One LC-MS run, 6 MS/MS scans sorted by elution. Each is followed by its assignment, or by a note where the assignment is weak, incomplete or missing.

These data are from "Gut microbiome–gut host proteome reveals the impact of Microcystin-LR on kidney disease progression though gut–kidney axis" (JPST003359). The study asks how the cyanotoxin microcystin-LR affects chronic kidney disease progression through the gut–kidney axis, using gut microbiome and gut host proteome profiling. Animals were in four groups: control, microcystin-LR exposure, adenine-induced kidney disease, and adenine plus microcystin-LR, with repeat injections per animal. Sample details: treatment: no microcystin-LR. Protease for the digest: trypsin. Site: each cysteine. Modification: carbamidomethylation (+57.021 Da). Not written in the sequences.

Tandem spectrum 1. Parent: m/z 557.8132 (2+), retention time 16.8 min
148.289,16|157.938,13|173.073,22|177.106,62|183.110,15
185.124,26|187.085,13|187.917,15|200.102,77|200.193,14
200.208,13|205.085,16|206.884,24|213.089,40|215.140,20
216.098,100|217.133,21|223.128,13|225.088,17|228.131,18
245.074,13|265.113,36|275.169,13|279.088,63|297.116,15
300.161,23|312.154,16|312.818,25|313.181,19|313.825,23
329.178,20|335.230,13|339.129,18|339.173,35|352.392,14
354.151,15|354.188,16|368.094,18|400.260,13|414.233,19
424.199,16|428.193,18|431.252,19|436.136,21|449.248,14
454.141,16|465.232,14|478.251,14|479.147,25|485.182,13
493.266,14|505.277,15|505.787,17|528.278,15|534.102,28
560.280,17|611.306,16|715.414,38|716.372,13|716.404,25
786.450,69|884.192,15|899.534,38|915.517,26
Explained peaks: none made
Best hit: no reliable match
Observed mass: 1113.612 Da

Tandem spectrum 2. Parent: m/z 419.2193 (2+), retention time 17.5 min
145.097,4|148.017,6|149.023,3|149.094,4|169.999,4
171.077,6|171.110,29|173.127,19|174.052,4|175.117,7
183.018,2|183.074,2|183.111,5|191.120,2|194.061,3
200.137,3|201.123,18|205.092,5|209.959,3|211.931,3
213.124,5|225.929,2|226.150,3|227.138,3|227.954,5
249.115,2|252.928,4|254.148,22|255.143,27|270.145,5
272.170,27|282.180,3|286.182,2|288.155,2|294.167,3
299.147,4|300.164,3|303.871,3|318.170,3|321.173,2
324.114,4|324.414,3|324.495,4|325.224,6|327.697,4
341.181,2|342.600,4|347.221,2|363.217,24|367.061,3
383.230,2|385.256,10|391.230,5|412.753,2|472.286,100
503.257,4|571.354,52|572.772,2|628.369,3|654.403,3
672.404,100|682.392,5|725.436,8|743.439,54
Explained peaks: none made
Best hit: unknown
Observed mass: 836.424 Da

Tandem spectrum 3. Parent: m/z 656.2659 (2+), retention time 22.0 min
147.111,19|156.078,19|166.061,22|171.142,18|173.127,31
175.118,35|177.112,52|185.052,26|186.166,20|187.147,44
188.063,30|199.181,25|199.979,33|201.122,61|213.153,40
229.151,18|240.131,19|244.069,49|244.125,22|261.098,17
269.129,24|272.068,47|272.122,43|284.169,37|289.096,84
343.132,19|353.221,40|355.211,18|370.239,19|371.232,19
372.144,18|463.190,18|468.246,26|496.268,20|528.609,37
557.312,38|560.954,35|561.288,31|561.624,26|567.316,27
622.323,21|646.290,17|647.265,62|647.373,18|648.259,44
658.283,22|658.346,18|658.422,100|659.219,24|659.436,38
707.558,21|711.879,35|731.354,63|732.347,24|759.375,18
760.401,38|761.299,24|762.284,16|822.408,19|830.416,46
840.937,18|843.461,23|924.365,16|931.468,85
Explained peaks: 289.096 -> b2, 647.265 -> prec-H2O 2+, 272.068 -> b2-NH3, 284.169 -> y2, 761.299 -> y6, 147.111 -> y1, 372.144 -> y6-H2O 2+, 355.211 -> y3, 261.098 -> a2, 646.290 -> y5, 924.365 -> y7
Best hit: QCVYDMCAHK
Confidence in the match: near certain, 99%
Formula: C53H82N16O17S3
Explained intensity: 18%
Observed mass: 1310.517 Da

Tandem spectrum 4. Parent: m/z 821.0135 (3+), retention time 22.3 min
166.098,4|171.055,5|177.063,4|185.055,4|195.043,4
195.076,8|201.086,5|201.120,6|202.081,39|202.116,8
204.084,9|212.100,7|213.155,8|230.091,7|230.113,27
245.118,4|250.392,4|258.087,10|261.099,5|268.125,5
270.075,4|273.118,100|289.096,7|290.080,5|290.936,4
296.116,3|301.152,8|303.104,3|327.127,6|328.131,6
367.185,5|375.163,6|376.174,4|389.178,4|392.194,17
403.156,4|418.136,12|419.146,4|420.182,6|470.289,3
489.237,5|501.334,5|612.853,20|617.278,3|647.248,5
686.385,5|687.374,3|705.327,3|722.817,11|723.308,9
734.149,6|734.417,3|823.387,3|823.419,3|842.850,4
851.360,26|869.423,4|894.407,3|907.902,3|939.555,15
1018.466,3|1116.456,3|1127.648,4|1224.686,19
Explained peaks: 230.113 -> b2, 851.360 -> y14 2+, 722.817 -> y12 2+, 301.152 -> b3, 202.116 -> a2, 212.100 -> b2-H2O, 647.248 -> b6, 842.850 -> y14-NH3 2+, 245.118 -> y4 2+, 907.902 -> y15 2+, 1116.456 -> y19 2+, 894.407 -> y7
Best hit: TQAGCEIPCPDNSHYELCGPR
Confidence in the match: very likely, 90%
Formula: C100H153N31O36S3
Explained intensity: 20%
Observed mass: 2460.019 Da

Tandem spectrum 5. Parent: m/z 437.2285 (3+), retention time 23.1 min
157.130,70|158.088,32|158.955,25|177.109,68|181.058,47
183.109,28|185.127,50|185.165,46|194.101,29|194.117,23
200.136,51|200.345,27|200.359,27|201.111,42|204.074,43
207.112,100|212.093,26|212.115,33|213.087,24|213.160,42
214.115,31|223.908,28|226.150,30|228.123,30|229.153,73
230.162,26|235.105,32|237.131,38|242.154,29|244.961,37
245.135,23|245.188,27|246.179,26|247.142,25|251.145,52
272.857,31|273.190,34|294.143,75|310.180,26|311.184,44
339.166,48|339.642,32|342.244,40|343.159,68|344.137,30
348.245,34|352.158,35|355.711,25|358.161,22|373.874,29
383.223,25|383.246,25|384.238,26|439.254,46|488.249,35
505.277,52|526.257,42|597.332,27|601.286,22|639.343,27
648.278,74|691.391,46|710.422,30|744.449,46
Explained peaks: 229.153 -> y2-NH3, 339.166 -> b3-H2O, 710.422 -> y6, 597.332 -> y5, 246.179 -> y2, 355.711 -> y6 2+
Best hit: ENLENIDVHVK
Confidence in the match: very likely, 90%
Formula: C56H92N16O20
Explained intensity: 9%
Observed mass: 1308.664 Da

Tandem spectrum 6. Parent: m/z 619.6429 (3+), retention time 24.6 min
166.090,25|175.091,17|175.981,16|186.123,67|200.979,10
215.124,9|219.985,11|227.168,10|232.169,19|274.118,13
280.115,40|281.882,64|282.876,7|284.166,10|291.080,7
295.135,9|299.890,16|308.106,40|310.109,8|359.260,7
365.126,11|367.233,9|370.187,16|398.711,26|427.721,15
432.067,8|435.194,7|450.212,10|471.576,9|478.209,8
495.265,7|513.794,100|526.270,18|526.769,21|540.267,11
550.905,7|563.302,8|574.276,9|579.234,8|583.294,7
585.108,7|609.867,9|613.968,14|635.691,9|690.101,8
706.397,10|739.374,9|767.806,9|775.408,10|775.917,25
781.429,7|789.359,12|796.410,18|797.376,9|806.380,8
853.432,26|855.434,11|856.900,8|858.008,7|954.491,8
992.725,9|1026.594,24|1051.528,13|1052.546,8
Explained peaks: 280.115 -> a2, 308.106 -> b2, 853.432 -> y8, 398.711 -> y7 2+, 526.769 -> y10 2+ isotope, 796.410 -> y7, 526.270 -> y10 2+, 613.968 -> prec-NH3 3+, 1051.528 -> y10, 789.359 -> b7-NH3, 365.126 -> b3, 855.434 -> y16 2+, 450.212 -> a4, 775.408 -> y15 2+, 954.491 -> y9, 806.380 -> b7, 478.209 -> b4, 583.294 -> y11 2+
Best hit: FCGLLTNPTGPLAACHK
Confidence in the match: near certain, 99%
Formula: C81H129N23O23S2
Explained intensity: 30%
Observed mass: 1855.907 Da